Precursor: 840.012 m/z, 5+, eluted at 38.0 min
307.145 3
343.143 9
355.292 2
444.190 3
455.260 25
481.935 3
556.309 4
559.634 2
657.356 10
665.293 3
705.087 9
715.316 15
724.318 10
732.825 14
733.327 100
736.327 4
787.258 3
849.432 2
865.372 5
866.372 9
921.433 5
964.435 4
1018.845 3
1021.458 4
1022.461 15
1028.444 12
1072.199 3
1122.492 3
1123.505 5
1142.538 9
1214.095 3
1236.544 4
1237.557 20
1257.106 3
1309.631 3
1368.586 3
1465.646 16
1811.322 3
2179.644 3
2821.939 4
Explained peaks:
y2 307.145
y6 665.293
y14-H2O 2+ 724.318
y14 2+ 733.327
y7 736.327
y8 865.372
y9 964.435
y10 1021.458
y11 1122.492
y12 1237.557
b21 2+ 1309.631
y13 1368.586
y14 1465.646
Putative IDs:
1) YNNVLGEYEEYITKLFNYHKVLPMN(+0.98)TGVEAGETAC(+57.02)K (0.45)
2) YNNVLGEYEEYITKLFNYHKVLPMNTGVEAGETAC(+57.02)K isolated at M+1 (0.40)
Deamidation and a 13C precursor both add about 1 Da.
Observed mass: 4195.024 Da

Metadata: Sample: Homo sapiens. Sample details: strain: primary adipose-derived stem cells; medium: StemPro E8 serum- and albumin-free medium; time: 24 h preconditioning; method: nanoUPLC C18 reversed phase, Q Exactive Plus, positive mode, label-free. The technique used to fragment the peptides was HCD.